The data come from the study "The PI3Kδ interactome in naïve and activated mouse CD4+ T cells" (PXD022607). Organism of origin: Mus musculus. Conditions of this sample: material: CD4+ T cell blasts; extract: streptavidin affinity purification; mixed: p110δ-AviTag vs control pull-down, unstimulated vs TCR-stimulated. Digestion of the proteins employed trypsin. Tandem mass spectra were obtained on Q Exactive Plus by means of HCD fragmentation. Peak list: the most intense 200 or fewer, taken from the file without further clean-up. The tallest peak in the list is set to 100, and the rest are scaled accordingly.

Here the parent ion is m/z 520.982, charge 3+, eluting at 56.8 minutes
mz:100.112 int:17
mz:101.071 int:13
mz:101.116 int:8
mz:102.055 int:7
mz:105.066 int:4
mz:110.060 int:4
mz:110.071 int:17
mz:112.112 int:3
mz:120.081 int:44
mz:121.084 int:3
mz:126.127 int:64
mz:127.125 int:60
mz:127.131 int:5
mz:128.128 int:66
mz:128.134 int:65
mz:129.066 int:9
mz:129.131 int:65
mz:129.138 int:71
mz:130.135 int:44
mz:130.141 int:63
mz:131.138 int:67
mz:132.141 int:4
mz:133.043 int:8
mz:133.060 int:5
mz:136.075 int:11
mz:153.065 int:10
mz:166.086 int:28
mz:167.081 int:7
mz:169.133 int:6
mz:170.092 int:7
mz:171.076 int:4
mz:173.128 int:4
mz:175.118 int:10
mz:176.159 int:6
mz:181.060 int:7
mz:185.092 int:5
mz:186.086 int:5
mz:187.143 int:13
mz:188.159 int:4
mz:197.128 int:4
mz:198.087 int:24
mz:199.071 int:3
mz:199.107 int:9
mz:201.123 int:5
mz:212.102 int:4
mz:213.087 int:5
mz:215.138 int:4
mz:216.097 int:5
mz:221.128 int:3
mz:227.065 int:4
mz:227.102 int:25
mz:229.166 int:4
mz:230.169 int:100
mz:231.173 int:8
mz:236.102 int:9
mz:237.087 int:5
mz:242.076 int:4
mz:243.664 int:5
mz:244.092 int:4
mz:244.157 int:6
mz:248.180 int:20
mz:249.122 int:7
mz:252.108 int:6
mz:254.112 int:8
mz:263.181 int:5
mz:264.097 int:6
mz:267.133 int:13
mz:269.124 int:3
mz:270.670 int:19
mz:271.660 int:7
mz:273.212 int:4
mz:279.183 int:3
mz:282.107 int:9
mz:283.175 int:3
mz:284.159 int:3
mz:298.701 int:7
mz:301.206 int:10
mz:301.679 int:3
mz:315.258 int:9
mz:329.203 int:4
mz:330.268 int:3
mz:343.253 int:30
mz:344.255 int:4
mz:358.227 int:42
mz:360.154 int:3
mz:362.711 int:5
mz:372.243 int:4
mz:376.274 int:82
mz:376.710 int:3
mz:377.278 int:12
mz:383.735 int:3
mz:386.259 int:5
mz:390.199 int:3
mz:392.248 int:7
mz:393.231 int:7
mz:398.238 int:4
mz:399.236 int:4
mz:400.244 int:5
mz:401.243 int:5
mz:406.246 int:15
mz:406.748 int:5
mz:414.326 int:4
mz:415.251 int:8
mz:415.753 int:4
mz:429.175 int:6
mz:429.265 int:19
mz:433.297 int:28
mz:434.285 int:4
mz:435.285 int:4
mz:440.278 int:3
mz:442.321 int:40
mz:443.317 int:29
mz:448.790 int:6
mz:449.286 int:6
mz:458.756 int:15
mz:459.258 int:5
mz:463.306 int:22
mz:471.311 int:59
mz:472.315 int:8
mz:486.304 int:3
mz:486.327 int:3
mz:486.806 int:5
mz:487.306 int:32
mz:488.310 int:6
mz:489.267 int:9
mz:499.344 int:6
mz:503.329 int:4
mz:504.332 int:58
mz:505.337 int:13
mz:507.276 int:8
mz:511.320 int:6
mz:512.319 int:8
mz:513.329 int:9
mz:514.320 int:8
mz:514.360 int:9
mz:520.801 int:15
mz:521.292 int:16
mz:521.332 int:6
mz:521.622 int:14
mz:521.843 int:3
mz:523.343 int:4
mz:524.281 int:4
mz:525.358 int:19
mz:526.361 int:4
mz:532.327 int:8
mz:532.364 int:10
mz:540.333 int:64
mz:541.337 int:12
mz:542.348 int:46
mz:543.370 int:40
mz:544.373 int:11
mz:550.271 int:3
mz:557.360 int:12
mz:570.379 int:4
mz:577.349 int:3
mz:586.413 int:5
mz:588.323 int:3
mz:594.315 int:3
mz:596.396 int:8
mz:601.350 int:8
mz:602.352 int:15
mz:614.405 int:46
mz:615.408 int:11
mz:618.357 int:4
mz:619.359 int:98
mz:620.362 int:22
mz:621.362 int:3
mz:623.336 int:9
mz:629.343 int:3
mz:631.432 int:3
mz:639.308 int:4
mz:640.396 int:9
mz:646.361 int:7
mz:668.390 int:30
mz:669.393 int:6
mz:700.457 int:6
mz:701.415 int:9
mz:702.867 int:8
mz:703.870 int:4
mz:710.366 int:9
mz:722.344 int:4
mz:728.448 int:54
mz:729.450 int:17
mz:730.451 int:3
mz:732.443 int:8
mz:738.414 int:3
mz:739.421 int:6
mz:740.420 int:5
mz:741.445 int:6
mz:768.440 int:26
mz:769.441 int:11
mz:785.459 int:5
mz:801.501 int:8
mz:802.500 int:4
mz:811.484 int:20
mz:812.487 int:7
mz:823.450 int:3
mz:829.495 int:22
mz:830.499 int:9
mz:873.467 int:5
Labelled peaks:
m/z 101.071: immonium Q
m/z 126.127: reporter ion
m/z 127.125: reporter ion
m/z 127.131: reporter ion
m/z 128.128: reporter ion
m/z 128.134: reporter ion
m/z 129.131: reporter ion
m/z 129.138: reporter ion
m/z 130.135: reporter ion
m/z 130.141: reporter ion
m/z 131.138: reporter ion
m/z 132.141: reporter ion 13C
m/z 230.169: cleaved tag
m/z 231.173: cleaved tag 13C
m/z 244.157: y2-NH3++
m/z 315.258: a1
m/z 343.253: b1
m/z 344.255: b1 13C
m/z 376.274: y1
m/z 377.278: y1 13C
m/z 414.326: a2
m/z 442.321: b2
m/z 487.306: y2-NH3
m/z 488.310: y2-NH3 13C
m/z 504.332: y2
m/z 505.337: y2 13C
m/z 525.358: b3-H2O
m/z 526.361: b3-H2O 13C
m/z 543.370: b3
m/z 544.373: b3 13C
m/z 586.413: a4
m/z 596.396: b4-H2O
m/z 601.350: y3-H2O
m/z 614.405: b4
m/z 615.408: b4 13C
m/z 619.359: y3
m/z 620.362: y3 13C
m/z 621.362: y3 13C2
m/z 700.457: a5
m/z 728.448: b5
m/z 729.450: b5 13C
m/z 730.451: b5 13C2
m/z 732.443: y4
m/z 801.501: a6
m/z 802.500: a6 13C
m/z 811.484: b6-H2O
m/z 812.487: b6-H2O 13C
m/z 829.495: b6
m/z 830.499: b6 13C
Best match: [TMT6plex]-LVTANTIDQK[TMT6plex]
Estimated confidence: 99%
Mods: a TMT 6/10/11-plex tag on the N-terminus and a TMT 6/10/11-plex tag on K10 | Calculated monoisotopic mass: 1559.9289 Da | Matched intensity: 51% | Bonds covered: 9 of 9 | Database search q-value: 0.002 | Protein match: Lymphocyte-specific helicase (Hells, Q60848) | Species: Mus musculus